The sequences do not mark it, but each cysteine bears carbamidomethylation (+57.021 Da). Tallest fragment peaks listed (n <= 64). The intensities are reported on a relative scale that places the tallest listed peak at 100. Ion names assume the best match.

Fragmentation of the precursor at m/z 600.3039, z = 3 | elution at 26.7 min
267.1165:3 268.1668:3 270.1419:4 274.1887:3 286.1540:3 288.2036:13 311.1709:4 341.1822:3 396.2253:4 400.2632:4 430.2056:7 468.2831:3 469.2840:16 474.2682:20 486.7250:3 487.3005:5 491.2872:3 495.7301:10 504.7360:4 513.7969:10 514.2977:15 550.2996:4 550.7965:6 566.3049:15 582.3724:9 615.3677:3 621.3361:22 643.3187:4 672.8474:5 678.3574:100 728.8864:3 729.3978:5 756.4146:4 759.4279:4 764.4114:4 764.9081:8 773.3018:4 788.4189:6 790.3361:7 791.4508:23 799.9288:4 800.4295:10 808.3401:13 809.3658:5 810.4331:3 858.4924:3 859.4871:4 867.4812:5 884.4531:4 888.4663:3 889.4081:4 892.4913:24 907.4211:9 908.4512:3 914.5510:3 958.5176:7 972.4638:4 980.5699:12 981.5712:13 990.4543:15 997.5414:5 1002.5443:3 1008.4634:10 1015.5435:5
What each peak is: 288.2036 y2, 311.1709 y5++, 396.2253 y7++, 474.2682 y4, 495.7301 b9-H2O++, 504.7360 b9++, 621.3361 y5, 678.3574 y6, 790.3361 b7-H2O, 889.4081 b8-H2O, 892.4913 y8, 907.4211 b8, 990.4543 b9-H2O, 1008.4634 b9
Peptide: EKDNYSAVTIGFGEIR, 90%
PTMs: none
Chemical formula: C79H123N21O27
Monoisotopic mass: 1797.8897 Da
Share of listed intensity explained: 45%
Protein's organism: Myxococcus xanthus
Order not fixed by the main ion series: E1-V8, G13-E14, I15-R16

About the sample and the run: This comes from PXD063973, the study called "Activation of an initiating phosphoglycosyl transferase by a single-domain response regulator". Species of origin: Myxococcus xanthus DK 1622. Sample conditions: strain: DK1622 background; material: cells. Protein digestion was performed with trypsin. The spectra come from Orbitrap Exploris 480, and fragmentation was by HCD.